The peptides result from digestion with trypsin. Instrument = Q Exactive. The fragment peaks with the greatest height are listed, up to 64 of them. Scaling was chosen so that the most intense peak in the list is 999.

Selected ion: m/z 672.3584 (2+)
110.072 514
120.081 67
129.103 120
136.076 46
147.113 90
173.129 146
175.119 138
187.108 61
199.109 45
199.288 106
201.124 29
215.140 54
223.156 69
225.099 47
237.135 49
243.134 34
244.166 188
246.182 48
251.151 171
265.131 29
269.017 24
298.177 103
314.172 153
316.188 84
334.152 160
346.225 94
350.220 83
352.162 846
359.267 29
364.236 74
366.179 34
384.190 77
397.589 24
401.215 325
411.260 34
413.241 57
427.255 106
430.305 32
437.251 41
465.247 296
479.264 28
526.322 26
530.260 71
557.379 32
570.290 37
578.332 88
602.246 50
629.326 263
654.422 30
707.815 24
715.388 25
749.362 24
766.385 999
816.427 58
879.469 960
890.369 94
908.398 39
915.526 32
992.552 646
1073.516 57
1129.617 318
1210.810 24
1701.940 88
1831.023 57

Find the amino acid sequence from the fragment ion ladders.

The precursor at m/z 672.3584 with charge 2+ has a neutral mass of 1342.702 Da.

Reading the y ions from the C-terminus, with water plus a proton (19.018) as the start:
y1 175.119: +156.101 = R
y3 401.215: +226.096 = a mass that would fit E + P
y4 530.260: +129.045 = E
y5 629.326: +99.066 = V
y6 766.385: +137.059 = H
y7 879.469: +113.084 = L/I
y8 992.552: +113.083 = L/I
y9 1129.617: +137.065 = H
Intact peptide (MH+) less the final y ion: 214.09 = a mass that would fit D + V

The b-ion series, read from the N-terminus, with a start of 1.007 (one proton):
b? 352.162: +351.155 = residues left unassigned
b? 465.247: +113.085 = L/I
b? 578.332: +113.085 = L/I
b? 715.388: +137.056 = H

Together the steps give <214.09>HLLHVE<226.096>R, with each open stretch written as its mass. Read L as L or I.

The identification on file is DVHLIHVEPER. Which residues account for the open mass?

Gap 214.09 -> DV (214.095)
Gap 226.096 -> PE (226.095)
Its calculated mass is 1342.699 Da, and the precursor gives 1342.702.

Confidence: firm
Peaks accounted for:
110.072: imm H
175.119: y1
187.108: a2
223.156: int. HL-CO
237.135: int. VH
251.151: int. HL
334.152: b3-H2O
350.220: int. VHL
352.162: b3
364.236: int. HLI
366.179: int. HVE
384.190: y3-NH3
401.215: y3
437.251: a4
465.247: b4
479.264: int. IHVE
530.260: y4
578.332: b5
629.326: y5
715.388: b6
749.362: y6-NH3
766.385: y6
879.469: y7
992.552: y8
1129.617: y9